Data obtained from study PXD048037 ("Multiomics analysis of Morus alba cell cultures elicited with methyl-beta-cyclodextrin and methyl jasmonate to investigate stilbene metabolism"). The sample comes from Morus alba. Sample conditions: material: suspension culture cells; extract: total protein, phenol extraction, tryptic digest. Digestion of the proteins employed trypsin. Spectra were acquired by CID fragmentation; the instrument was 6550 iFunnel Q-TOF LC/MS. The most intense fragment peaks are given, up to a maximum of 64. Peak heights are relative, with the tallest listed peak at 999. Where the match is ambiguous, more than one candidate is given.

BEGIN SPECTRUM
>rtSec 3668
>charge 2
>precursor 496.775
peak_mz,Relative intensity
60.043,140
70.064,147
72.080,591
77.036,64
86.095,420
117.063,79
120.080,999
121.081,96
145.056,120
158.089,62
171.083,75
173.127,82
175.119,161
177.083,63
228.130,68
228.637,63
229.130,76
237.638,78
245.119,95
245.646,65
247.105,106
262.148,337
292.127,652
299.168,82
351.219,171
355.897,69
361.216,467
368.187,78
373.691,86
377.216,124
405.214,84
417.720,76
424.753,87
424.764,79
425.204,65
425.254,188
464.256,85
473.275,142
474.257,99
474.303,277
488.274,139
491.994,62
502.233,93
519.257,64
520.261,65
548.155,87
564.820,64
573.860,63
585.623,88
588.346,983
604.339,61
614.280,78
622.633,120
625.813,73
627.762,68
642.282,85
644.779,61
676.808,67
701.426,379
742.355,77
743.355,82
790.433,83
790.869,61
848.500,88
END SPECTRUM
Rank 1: SFGLNLVSR
Certainty: low, 45%
Runners-up: SGFLNLVSR, low, 45%
Identified fragments (best match):
mz,ion
72.080,immonium V
86.095,immonium L/I
120.080,immonium F
121.081,immonium F 13C
158.089,y1-NH3
175.119,y1
262.148,y2
292.127,b3
351.219,y6++
361.216,y3
377.216,a4
405.214,b4
474.303,y4
488.274,p-NH3++
502.233,b5-NH3
519.257,b5
588.346,y5
701.426,y6